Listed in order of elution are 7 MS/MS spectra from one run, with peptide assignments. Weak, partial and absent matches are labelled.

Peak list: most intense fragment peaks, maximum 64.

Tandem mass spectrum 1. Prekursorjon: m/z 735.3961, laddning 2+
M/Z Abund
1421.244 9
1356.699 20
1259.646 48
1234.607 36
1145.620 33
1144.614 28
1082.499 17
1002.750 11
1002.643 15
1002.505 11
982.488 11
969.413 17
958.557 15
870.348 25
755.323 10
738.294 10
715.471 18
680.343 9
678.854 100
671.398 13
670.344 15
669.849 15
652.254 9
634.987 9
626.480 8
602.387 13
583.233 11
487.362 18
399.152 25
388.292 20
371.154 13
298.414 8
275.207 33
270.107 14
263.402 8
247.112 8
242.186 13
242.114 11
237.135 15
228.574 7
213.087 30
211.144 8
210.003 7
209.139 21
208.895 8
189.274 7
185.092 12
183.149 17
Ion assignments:
y2 +KK: 275.207
y3 +L: 388.292
y4 +V: 487.362
y5 +D: 602.387
y6 +L: 715.471
y8 +NE: 958.557
y10 +GE: 1144.614
y11 +N[+0.9840]: 1259.646
y12 +P: 1356.699
y12++: 678.854
b2 +IP: 211.144
b7: 755.323
b10 +LDV: 1082.499
y12-H2O++: 669.849
y12-NH3++: 670.344
b7-NH3: 738.294
a2: 183.149
int. PN[+0.9840]-CO: 185.092
int. PN[+0.9840]: 213.087
int. LK: 242.186
int. PN[+0.9840]G: 270.107
int. PN[+0.9840]GE: 399.152
y10 isotope: 1145.620
Hits: {"IPN[+0.9840]GENELDVLKK": "high"}
Calculated mass: 1468.7773 Da | Bonds covered: 9 of 12 | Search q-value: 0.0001 | Protein: DUF4295 domain-containing protein (CT1041, Q8KDK6) | Taxon: Chlorobaculum tepidum | Precursor neutral mass: 1468.778 Da

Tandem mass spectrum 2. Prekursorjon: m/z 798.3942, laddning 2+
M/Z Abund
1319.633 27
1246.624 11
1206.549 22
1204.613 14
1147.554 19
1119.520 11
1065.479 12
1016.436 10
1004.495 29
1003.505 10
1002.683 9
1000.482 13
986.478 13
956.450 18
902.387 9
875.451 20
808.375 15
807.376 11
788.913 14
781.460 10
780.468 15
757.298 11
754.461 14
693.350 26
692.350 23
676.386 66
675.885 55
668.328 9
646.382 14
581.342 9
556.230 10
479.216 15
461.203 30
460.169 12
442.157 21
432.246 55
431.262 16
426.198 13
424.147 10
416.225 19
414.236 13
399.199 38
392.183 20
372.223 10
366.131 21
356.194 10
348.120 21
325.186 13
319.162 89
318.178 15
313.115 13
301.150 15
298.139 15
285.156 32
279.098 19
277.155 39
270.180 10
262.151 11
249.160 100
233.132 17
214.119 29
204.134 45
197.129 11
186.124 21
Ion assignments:
y2 +GK: 204.134
y3 +N[+0.9840]: 319.162
y4 +I: 432.246
y6 +TI: 646.382
y8 +ND: 875.451
y9 +E: 1004.495
y11 +SI: 1204.613
y12 +D: 1319.633
b2 +IY: 277.155
b3 +D: 392.183
b4 +S: 479.216
y2-H2O: 186.124
y3-H2O: 301.150
y4-H2O: 414.236
y9-H2O: 986.478
b4-H2O: 461.203
a2: 249.160
int. YDS-H2O: 348.120
int. YDS: 366.131
int. ENDT: 460.169
Hits: {"IYDSIENDTIIN[+0.9840]GK": "fairly high"}
Calculated mass: 1594.7726 Da | Bonds covered: 9 of 13 | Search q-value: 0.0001 | Protein: 30S ribosomal protein S1 (rpsA, Q8KFN4) | Taxon: Chlorobaculum tepidum | Precursor neutral mass: 1594.774 Da

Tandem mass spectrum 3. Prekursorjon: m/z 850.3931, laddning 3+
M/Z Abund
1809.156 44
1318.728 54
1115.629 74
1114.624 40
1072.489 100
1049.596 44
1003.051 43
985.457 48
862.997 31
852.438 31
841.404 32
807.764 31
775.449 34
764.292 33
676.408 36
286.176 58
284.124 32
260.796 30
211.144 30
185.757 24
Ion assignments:
y7: 841.404
y9 +GS: 985.457
y10 +S: 1072.489
b3 +TAI: 286.176
Hits: {"TAIIEESGM[+15.9949]DAATAVSGSGPAYMFR as its M+1 isotope": "low"}
Precursor neutral mass: 2548.157 Da (M+1 peak)

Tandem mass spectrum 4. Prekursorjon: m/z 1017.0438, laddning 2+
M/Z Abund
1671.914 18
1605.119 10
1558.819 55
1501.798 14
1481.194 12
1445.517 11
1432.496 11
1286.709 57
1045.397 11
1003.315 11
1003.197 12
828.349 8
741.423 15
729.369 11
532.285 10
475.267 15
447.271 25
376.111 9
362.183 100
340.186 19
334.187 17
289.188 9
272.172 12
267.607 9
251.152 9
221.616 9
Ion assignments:
y6: 741.423
y11: 1286.709
y14 +GGT: 1501.798
y15 +G: 1558.819
y16 +I: 1671.914
b3 +[-18.0106]-ELH: 362.183
b4 +I: 475.267
b5 +G: 532.285
b8-H2O: 729.369
a3: 334.187
a4: 447.271
int. LH: 251.152
Hits: {"[-18.0106]-ELHIGGGTPTFLSPENLIR": "low"}
Precursor neutral mass: 2032.073 Da

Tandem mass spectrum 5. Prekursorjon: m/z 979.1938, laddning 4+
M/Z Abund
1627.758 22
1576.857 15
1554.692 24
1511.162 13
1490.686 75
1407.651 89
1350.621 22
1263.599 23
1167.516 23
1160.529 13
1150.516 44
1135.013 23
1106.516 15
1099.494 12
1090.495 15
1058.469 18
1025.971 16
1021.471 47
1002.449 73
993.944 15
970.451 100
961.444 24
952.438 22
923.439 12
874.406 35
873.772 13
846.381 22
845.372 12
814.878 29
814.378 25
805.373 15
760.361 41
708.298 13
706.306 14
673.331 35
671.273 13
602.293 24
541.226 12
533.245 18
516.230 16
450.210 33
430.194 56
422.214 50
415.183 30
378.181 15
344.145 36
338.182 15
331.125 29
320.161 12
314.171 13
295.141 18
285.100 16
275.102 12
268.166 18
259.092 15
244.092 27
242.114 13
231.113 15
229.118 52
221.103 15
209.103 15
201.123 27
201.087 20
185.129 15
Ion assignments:
y2 +YR: 338.182
y4 +TY: 602.293
y5 +A: 673.331
y6 +S: 760.361
y7 +N: 874.406
y8 +F: 1021.471
y9 +E: 1150.516
y10 +L: 1263.599
y11 +S: 1350.621
y12 +G: 1407.651
y13 +M[+15.9949]: 1554.692
y14++ +H: 846.381
y18++: 1002.449
b4: 430.194
b7 +VEF: 805.373
b8 +F: 952.438
y13-CH4SO: 1490.686
y14-CH4SO: 1627.758
y14-CH4SO++: 814.378
y18-CH4SO++: 970.451
y18-NH3++: 993.944
b10-H2O: 1106.516
int. PGS: 242.114
int. LAE: 314.171
int. FTA: 320.161
int. SNE: 331.125
int. LDD: 344.145
int. ALDD: 415.183
int. PGSAH: 450.210
y14-CH4SO++ isotope: 814.878
Hits: {"VSNEVEFFTALDDLAEEPGSAHM[+15.9949]GSLEFNSATYYR as its M+1 isotope": "fairly high"}
Calculated mass: 3911.7472 Da | Bonds covered: 16 of 34 | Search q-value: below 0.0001 | Protein: CRISPR-associated protein, CT1975 family (CT1975, Q8KB23) | Taxon: Chlorobaculum tepidum | Precursor neutral mass: 3912.746 Da (M+1 peak)

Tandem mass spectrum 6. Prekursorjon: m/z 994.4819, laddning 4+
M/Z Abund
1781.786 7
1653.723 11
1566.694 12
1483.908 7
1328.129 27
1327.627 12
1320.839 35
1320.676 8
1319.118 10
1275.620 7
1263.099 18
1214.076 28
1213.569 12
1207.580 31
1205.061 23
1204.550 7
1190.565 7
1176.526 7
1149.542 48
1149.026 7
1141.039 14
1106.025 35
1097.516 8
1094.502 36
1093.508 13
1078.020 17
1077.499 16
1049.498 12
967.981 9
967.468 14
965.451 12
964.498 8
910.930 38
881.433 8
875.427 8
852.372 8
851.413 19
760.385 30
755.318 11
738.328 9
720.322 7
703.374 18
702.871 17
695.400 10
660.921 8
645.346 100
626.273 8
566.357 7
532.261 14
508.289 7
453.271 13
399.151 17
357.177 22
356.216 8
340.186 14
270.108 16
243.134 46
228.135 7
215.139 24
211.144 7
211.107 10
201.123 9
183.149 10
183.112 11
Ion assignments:
y4: 508.289
y5 +H: 645.346
y11++: 702.871
y15++: 910.930
y16++ +L: 967.468
y19++ +GGY: 1106.025
y20++ +S: 1149.542
y21++ +Q: 1213.569
y22++ +V: 1263.099
y23++ +E: 1327.627
b2 +LE: 243.134
b3 +N: 357.177
b6 +PGD: 626.273
b7 +E: 755.318
b8 +P: 852.372
b9 +L: 965.451
b10 +E: 1094.502
b11 +L: 1207.580
b12 +I: 1320.676
y19-NH3++: 1097.516
y20-NH3++: 1141.039
y21-NH3++: 1205.061
y23-NH3++: 1319.118
b11-NH3: 1190.565
a2: 215.139
int. PL-CO: 183.149
int. PL: 211.144
int. VQ: 228.135
int. PGD: 270.108
int. EPL: 340.186
int. LEL: 356.216
int. PGDE: 399.151
int. PLEL: 453.271
int. PLELI: 566.357
int. PLELIE: 695.400
y11++ isotope: 703.374
y21++ isotope: 1214.076
y23++ isotope: 1328.129
Hits: {"LENPGDEPLELIEVQSGGYLGEDDIVRFEDHYGRL as its M+1 isotope": "high"}
Calculated mass: 3972.9018 Da | Bonds covered: 18 of 34 | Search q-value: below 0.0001 | Protein: mannose-1-phosphate guanylyltransferase (CT0309, Q8KFL7) | Taxon: Chlorobaculum tepidum | Precursor neutral mass: 3973.898 Da (M+1 peak)

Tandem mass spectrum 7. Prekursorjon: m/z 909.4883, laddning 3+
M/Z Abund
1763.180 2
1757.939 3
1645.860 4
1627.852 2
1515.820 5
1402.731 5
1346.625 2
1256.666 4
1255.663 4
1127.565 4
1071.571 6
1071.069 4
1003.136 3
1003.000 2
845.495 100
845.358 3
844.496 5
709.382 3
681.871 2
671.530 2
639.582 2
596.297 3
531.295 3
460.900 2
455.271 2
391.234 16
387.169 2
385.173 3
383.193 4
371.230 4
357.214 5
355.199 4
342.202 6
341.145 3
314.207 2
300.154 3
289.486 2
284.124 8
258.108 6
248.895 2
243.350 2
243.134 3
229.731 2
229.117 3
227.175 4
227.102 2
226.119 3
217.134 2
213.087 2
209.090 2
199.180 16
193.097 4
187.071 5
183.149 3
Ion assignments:
y3 +PQI: 357.214
y9: 1127.565
y10 +K: 1255.663
y11 +F: 1402.731
y12 +L: 1515.820
y14 +LE: 1757.939
b2 +LI: 227.175
b3 +D: 342.202
y2-NH3: 243.134
a2: 199.180
a3: 314.207
y10 isotope: 1256.666
Hits: {"LIDAATPADVLELFKQEERDLPQI as its M+2 isotope": "fairly high"}
Calculated mass: 2723.4382 Da | Bonds covered: 8 of 23 | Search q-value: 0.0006 | Protein: PTS system, IIA component (CT0235, Q8KFT7) | Taxon: Chlorobaculum tepidum | Precursor neutral mass: 2725.443 Da (M+2 peak)

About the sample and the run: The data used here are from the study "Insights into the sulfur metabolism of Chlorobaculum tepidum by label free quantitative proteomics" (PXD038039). Taxon: Chlorobaculum tepidum TLS. Conditions of this sample: material: whole cell lysate; time: 40 hours post incubation. Enzyme used for proteolysis: trypsin. The fragments were produced by HCD.